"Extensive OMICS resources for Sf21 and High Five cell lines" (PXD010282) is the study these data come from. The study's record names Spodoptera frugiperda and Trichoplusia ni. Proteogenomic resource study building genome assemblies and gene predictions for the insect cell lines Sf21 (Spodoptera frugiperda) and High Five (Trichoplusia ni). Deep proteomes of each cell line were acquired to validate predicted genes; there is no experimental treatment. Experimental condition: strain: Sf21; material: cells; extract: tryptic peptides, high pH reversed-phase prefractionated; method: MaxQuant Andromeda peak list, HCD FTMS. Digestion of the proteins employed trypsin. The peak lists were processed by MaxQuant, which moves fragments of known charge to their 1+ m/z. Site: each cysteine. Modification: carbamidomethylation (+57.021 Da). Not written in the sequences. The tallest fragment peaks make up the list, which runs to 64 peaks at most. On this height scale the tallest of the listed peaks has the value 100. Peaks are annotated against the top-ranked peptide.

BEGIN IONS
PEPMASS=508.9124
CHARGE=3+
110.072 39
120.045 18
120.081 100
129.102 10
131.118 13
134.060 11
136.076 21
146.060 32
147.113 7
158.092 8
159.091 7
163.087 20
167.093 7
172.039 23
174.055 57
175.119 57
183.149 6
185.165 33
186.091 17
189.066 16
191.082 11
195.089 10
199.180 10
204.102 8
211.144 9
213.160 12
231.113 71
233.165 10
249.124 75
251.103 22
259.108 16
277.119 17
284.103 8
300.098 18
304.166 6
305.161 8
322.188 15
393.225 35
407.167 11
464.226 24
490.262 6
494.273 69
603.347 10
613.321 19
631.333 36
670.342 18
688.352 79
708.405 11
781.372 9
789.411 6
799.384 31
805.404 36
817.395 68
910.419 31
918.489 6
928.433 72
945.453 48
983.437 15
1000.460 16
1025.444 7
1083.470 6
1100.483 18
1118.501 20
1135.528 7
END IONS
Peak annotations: 175.119 (y1) | 322.188 (y2) | 393.225 (y3) | 494.273 (y4) | 631.333 (y5) | 688.352 (y6) | 817.395 (y7) | 945.453 (y8) | 1135.528 (y9) | 277.119 (b2) | 158.092 (y1-NH3) | 305.161 (y2-NH3) | 613.321 (y5-H2O) | 670.342 (y6-H2O) | 799.384 (y7-H2O) | 928.433 (y8-NH3) | 464.226 (y8-H2O 2+) | 1118.501 (y9-NH3) | 259.108 (b2-H2O) | 249.124 (a2) | 167.093 (int GH-CO) | 195.089 (int GH) | 304.166 (int LW(kyn)) | 110.072 (H immonium) | 120.081 (F immonium) | 159.091 (W immonium)
First choice: EFLW(kyn)QEGHTAFR
Confidence in the match: 90%
PTMs: oxidation to kynurenine on W4
Calculated monoisotopic mass: 1523.7157 Da
Precursor error: -0.2 ppm
Bonds covered: 10 of 11
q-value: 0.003